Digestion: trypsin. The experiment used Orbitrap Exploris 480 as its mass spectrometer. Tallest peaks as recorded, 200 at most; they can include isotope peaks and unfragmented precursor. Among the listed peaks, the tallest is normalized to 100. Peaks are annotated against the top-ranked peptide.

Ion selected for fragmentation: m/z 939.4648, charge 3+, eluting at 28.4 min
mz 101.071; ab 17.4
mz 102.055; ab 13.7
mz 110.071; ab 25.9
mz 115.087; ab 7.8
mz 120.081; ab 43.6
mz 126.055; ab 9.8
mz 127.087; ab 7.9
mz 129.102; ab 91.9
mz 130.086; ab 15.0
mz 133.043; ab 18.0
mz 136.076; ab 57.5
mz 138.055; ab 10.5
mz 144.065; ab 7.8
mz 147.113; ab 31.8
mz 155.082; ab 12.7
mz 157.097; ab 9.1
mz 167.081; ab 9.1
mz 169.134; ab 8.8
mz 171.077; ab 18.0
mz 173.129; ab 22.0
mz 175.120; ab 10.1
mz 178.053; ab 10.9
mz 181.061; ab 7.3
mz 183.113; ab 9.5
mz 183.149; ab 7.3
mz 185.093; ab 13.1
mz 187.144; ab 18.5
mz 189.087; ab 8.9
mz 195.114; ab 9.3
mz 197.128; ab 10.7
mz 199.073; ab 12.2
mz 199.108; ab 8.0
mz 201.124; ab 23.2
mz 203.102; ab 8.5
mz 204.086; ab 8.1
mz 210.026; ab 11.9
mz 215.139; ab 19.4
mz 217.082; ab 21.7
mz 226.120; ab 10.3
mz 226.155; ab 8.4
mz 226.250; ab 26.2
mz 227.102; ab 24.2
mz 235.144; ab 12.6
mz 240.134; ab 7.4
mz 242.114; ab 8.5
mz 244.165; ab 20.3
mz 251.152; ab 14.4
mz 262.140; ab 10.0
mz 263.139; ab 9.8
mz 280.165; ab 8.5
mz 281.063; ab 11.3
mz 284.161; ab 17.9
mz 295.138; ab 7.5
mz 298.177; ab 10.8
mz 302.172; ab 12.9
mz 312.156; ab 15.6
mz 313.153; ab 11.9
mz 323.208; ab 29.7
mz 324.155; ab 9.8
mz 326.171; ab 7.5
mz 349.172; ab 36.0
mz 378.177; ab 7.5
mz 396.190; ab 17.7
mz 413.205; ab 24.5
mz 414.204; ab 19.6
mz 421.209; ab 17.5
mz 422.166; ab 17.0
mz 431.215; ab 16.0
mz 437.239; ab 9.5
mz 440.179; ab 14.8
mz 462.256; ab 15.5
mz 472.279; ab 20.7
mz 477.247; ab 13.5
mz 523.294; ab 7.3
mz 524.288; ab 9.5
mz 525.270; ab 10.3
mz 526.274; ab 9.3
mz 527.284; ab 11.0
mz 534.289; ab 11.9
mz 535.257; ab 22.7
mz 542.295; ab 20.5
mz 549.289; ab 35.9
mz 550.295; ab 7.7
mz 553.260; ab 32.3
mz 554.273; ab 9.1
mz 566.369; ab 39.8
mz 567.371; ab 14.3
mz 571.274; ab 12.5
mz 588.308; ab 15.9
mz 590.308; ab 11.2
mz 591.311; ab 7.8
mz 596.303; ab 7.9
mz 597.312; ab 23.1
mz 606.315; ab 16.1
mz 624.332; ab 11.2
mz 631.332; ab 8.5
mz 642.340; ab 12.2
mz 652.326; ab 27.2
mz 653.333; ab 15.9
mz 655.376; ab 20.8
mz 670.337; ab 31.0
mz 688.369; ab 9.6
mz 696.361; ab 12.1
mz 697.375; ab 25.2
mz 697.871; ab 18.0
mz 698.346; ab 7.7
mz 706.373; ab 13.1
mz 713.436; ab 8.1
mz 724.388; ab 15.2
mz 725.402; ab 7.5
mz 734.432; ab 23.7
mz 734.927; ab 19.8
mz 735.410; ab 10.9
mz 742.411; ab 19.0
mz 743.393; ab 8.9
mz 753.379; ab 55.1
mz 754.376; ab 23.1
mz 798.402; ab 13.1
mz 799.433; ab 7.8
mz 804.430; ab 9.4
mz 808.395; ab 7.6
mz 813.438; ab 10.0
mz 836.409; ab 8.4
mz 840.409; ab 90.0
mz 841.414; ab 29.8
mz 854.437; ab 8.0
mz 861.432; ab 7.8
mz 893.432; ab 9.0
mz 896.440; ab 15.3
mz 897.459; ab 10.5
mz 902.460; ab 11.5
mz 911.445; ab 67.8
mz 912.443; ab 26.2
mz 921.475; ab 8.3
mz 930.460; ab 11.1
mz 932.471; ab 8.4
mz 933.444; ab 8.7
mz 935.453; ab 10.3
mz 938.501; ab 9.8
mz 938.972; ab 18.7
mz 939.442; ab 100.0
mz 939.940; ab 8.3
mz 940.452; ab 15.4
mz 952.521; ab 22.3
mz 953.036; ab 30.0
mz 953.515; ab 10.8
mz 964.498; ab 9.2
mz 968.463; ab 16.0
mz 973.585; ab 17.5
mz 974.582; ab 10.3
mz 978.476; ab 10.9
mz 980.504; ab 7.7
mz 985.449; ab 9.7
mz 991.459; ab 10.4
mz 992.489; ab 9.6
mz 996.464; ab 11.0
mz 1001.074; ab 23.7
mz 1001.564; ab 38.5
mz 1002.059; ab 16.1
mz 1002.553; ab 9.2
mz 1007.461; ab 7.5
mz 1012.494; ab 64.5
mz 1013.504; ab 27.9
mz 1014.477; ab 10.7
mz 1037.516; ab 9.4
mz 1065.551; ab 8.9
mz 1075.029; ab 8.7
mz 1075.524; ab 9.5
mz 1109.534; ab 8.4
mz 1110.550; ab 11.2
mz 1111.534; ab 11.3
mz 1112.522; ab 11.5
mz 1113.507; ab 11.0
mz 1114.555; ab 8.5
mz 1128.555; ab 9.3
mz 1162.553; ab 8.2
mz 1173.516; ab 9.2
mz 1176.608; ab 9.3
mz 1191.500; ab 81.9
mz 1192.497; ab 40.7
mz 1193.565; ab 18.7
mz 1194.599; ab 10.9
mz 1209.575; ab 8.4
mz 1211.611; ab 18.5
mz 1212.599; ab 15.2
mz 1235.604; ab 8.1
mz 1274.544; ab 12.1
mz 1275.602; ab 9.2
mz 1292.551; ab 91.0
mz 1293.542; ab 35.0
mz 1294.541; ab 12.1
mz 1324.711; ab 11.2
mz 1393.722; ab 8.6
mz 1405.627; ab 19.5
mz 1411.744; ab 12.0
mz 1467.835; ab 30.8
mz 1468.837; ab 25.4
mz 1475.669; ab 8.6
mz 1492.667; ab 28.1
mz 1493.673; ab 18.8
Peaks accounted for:
147.113,y1
262.140,y2
349.172,y3
462.256,y4
549.289,y5
696.361,y6
753.379,y7
840.409,y8
1191.500,y11
1292.551,y12
1492.667,y14
217.082,b2
571.274,b6
670.337,b7
1211.611,b12
606.315,b12 2+
1324.711,b13
1411.744,b14
706.373,b14 2+
813.438,b16 2+
129.102,y1-H2O
130.086,y1-NH3
921.475,y9-H2O
1173.516,y11-H2O
1274.544,y12-H2O
1475.669,y14-NH3
1114.555,y21-H2O 2+
199.073,b2-H2O
440.179,b5-H2O
553.260,b6-H2O
652.326,b7-H2O
964.498,b10-H2O
1194.599,b12-NH3
597.312,b12-H2O 2+
1393.722,b14-H2O
697.375,b14-H2O 2+
804.430,b16-H2O 2+
930.460,b18-H2O 2+
102.055,a1
189.087,a2
242.114,int(SGP)
280.165,int(PSL-H2O)
284.161,int(TLS-H2O)
295.138,int(PSQ-H2O)
298.177,int(PSL)
302.172,int(TLS)
313.153,int(PSQ)
527.284,int(PSQTL)
101.071,immonium Q
120.081,immonium F
550.295,y5 isotope
653.333,b7-H2O isotope
697.871,b14-H2O 2+ isotope
754.376,y7 isotope
841.414,y8 isotope
1192.497,y11 isotope
1493.673,y14 isotope
Peptide call: ESGPSLVKPSQTLSLTC[Trioxidation]TVSGFSLSDK
Posterior probability: 85%
Formula: C119H198N30O46S
Calculated monoisotopic mass: 2815.3797 Da
Mass error: -2.5 ppm
Cleavages seen: 16 of 26
Stretches of unproven order: E1-S2, G3-L6, K8-T12, C17-V19